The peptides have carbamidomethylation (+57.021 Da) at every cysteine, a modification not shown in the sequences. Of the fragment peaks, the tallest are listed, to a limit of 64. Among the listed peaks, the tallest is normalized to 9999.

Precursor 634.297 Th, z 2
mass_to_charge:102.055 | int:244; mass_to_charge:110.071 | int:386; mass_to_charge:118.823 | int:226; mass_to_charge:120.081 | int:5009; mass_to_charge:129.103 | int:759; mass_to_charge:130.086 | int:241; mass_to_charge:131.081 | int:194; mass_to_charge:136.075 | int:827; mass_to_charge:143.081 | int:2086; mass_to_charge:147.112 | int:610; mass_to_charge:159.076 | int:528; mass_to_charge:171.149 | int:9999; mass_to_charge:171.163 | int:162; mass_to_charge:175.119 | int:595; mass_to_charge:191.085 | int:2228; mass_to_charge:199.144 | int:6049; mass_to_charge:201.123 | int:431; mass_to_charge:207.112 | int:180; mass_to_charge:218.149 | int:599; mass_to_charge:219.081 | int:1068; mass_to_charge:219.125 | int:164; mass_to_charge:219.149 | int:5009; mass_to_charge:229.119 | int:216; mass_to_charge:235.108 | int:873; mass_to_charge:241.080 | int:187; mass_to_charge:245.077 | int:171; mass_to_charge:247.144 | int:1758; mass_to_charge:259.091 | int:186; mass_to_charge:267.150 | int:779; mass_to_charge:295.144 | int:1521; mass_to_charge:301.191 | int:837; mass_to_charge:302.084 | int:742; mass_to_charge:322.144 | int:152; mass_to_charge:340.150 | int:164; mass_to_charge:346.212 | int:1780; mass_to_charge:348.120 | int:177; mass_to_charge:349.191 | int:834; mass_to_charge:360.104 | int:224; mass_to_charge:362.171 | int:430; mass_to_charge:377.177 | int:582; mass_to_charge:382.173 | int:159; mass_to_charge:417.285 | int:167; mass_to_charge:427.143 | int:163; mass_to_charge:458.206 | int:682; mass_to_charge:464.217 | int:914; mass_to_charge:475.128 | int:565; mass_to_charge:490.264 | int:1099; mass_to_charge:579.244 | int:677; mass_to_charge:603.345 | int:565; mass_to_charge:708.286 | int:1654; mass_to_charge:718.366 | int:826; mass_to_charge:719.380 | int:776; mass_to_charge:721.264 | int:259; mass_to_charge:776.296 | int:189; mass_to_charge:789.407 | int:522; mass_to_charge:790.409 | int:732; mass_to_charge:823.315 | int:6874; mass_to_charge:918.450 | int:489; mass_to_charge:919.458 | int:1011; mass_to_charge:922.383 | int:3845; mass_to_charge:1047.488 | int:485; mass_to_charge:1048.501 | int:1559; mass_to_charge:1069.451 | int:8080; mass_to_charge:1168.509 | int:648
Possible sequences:
#1 VVFVDEDDMAK (0.99)
Modifications: none
Elemental formula: C55H86N12O20S
Calculated mass: 1266.5802 Da
Explained intensity: 70%
Bonds covered: 10 of 10
Observed mass: 1266.579 Da
Interpreted peaks: {"a2": 171.149, "y9": 1069.451, "y7": 823.315, "b2": 199.144, "immonium F": 120.081, "VF-CO internal": 219.149, "y8": 922.383, "b3": 346.212, "VF internal": 247.144, "y6": 708.286, "y4": 464.217, "y3": 349.191, "y1-H2O": 129.103, "y5": 579.244, "y10": 1168.509, "y1": 147.112, "y2": 218.149, "DEDD internal": 475.128, "y2-NH3": 201.123, "FVD internal": 362.171, "immonium E": 102.055, "y1-NH3": 130.086, "DED internal": 360.104, "DE internal": 245.077}

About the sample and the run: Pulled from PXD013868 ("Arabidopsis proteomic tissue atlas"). Material from Arabidopsis thaliana was analysed. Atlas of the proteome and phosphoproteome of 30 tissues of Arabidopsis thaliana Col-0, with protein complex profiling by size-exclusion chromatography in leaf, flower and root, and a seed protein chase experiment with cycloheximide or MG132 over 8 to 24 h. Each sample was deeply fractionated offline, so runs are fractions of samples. Recorded for this sample: strain: Columbia-0; genotype: wild type. Proteolysis: trypsin. The mass spectrometer used was Q Exactive HF, with HCD as the fragmentation method.